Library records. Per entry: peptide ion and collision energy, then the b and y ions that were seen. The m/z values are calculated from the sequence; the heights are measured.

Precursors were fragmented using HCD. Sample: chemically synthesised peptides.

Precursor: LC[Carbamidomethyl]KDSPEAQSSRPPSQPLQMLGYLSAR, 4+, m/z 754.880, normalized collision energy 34
175.119=260 y_1
246.156=40 y_2
274.122=127 b_2
305.171=17 y_5(2+)
333.188=147 y_3
402.217=27 b_3
415.689=32 b_7(2+)
446.272=154 y_4
451.208=55 b_8(2+)
515.237=37 b_9(2+)
517.244=92 b_4
547.595=19 b_15(3+)
558.753=19 b_10(2+)
590.281=24 b_16(3+)
604.276=107 b_5
609.336=181 y_5
666.357=999 y_6
680.320=39 b_12(2+)
779.441=405 y_7
820.888=111 b_15(2+)
830.371=86 b_7
884.918=571 b_16(2+)
895.444=48 b_24(3+)
901.408=72 b_8
910.482=374 y_8
915.133=58 y_25(3+)
933.444=70 b_17(2+)
989.986=104 b_18(2+)
994.523=63 y_18(2+)
1038.540=360 y_9
1054.016=78 b_19(2+)
1058.552=42 y_19(2+)
1151.624=38 y_10
1248.677=38 y_11

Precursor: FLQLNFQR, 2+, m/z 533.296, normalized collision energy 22
175.119=77 y_1
261.160=434 b_2
303.178=94 y_2
389.218=326 b_3
403.219=480 y_6(2+)
450.246=126 y_3
459.761=161 y_7(2+)
502.302=79 b_4
564.289=366 y_4
616.345=33 b_5
677.373=626 y_5
763.414=16 b_6
805.432=999 y_6
891.472=29 b_7
918.516=50 y_7

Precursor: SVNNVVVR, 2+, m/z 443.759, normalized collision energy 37
175.119=431 y_1
187.108=180 b_2
274.187=187 y_2
301.151=34 b_3
373.256=417 y_3
415.194=19 b_4
472.324=215 y_4
586.367=248 y_5
700.410=999 y_6
799.478=9 y_7

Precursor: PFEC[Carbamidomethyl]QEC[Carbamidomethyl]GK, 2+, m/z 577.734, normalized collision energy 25
147.113=129 y_1
204.134=113 y_2
245.128=554 b_2
364.165=254 y_3
374.171=316 b_3
493.208=161 y_4
529.208=194 y_8(2+)
534.202=123 b_4
621.266=88 y_5
781.297=445 y_6
791.303=102 b_6
910.339=999 y_7
1057.408=546 y_8

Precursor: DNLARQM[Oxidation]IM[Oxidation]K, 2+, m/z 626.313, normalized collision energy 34
147.113=490 y_1
230.077=999 b_2
294.148=666 y_2
343.161=277 b_3
349.683=80 b_6(2+)
407.232=132 y_3
414.198=77 b_4
423.200=297 b_7(2+)
455.236=40 y_7(2+)
511.778=109 y_8(2+)
568.799=328 y_9(2+)
570.299=234 b_5
682.326=24 y_5
698.358=229 b_6
838.427=74 y_6
845.393=398 b_7
909.464=154 y_7
958.477=444 b_8
1022.549=33 y_8
1105.513=116 b_9

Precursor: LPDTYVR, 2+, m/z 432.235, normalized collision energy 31
175.119=122 y_1
211.144=46 b_2
274.187=23 y_2
326.171=15 b_3
375.693=999 y_6(2+)
437.251=77 y_3
538.298=286 y_4
653.325=473 y_5
750.378=383 y_6

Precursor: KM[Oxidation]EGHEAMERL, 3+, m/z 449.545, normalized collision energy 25
132.102=96 y_1
274.647=97 y_4(2+)
288.203=141 y_2
300.134=821 b_5(2+)
364.655=999 b_6(2+)
400.174=653 b_7(2+)
405.180=104 b_3
417.246=310 y_3
471.727=236 y_8(2+)
536.248=349 y_9(2+)
548.286=530 y_4
599.261=349 b_5
609.766=936 y_10(2+)
619.323=991 y_5
748.366=507 y_6

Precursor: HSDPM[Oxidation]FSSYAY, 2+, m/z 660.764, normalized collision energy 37
182.081=999 y_1
225.098=128 b_2
253.118=278 y_2
292.610=290 b_5(2+)
340.125=480 b_3
366.145=65 b_6(2+)
409.661=89 b_7(2+)
437.178=170 b_4
584.213=907 b_5
731.282=237 b_6
818.314=67 b_7
905.346=111 b_8
1068.409=29 b_9

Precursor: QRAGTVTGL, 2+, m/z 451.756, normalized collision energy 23
132.102=546 y_1
189.123=859 y_2
285.167=40 b_2
290.171=478 y_3
357.698=225 b_7(2+)
386.209=266 b_8(2+)
514.273=170 b_5
613.342=922 b_6
714.389=999 b_7
771.411=827 b_8

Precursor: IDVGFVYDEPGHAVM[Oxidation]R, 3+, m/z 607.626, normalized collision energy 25
175.119=22 y_1
229.118=385 b_2
328.187=68 b_3
385.208=26 b_4
392.200=116 y_7(2+)
456.721=43 y_8(2+)
492.260=63 y_4
514.235=72 y_9(2+)
532.277=79 b_5
595.767=545 y_10(2+)
631.345=21 b_6
645.301=545 y_11(2+)
686.340=14 y_6
718.835=265 y_12(2+)
747.346=999 y_13(2+)
783.393=201 y_7
796.880=701 y_14(2+)
854.393=451 y_15(2+)
912.436=46 y_8
1027.463=71 y_9
1190.526=98 y_10

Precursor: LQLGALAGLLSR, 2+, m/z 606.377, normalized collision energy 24
175.119=39 y_1
242.150=999 b_2
262.151=56 y_2
355.234=299 b_3
375.235=43 y_3
412.255=45 b_4
483.293=117 b_5
485.806=91 y_10(2+)
488.319=37 y_4
545.341=268 y_5
549.835=96 y_11(2+)
596.377=113 b_6
616.378=295 y_6
667.414=110 b_7
724.435=31 b_8
729.462=189 y_7
800.499=71 y_8
857.520=448 y_9
970.604=667 y_10

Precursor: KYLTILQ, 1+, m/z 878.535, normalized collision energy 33
147.076=231 y_1
260.160=551 y_2
292.166=176 b_2
373.245=52 y_3
405.250=643 b_3
474.292=65 y_4
506.297=506 b_4
587.376=50 y_5
619.381=999 b_5
732.465=514 b_6

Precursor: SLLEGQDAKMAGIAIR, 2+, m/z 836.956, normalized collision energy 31
175.119=230 y_1
201.123=798 b_2
288.203=37 y_2
314.207=395 b_3
359.240=255 y_3
443.250=149 b_4
465.781=61 y_9(2+)
472.324=21 y_4
500.271=35 b_5
523.295=78 y_10(2+)
529.346=341 y_5
587.324=72 y_11(2+)
600.383=478 y_6
615.835=883 y_12(2+)
628.330=21 b_6
680.356=637 y_13(2+)
731.423=750 y_7
736.898=999 y_14(2+)
743.357=108 b_7
793.440=121 y_15(2+)
814.394=34 b_8
859.518=579 y_8
930.555=707 y_9
1045.582=733 y_10
1073.530=100 b_10
1144.567=29 b_11
1173.641=216 y_11
1201.588=22 b_12
1230.662=959 y_12
1314.672=24 b_13
1359.705=508 y_13
1472.789=135 y_14